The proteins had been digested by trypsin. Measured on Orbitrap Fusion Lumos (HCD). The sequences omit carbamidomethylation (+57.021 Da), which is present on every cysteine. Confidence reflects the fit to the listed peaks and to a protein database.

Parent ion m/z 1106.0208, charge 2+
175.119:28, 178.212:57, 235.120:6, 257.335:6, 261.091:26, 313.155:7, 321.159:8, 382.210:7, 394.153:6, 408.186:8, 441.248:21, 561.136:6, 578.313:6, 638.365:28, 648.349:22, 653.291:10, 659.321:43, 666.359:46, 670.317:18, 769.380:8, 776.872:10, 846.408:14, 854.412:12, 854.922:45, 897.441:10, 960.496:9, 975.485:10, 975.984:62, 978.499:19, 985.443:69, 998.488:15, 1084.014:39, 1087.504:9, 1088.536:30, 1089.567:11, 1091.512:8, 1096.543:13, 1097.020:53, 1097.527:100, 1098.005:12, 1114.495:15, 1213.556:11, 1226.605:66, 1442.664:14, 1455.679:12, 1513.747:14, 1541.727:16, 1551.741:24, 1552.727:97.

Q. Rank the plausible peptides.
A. MELERPGGN[Deamidated]EVTQVGSTSYR
Confidence: near certain, 99%
Alternative assignments: n/a

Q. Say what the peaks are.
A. y1 at 175.119, b2 at 261.091, y2-NH3 at 321.159, y3-NH3 at 408.186, y6-NH3 at 653.291, b5 at 659.321, y6 at 670.317, y7 at 769.380, y15^2 at 776.872, y16-NH3^2 at 846.408, y16^2 at 854.922, y8 at 897.441, y18^2 at 975.984, b9 at 985.443, y9 at 998.488, precursor-H2O^2 at 1097.020, precursor-H2O^2 iso1 at 1097.527, b10 at 1114.495, b11 at 1213.556, y11 at 1226.605, b13 at 1442.664, y14 at 1455.679, b14 at 1541.727, y15 at 1552.727

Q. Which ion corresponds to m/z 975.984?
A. The ion at m/z 975.984 is y18^2, corresponding to the last 18 residues (LERPGGNEVTQVGSTSYR), charge 2+.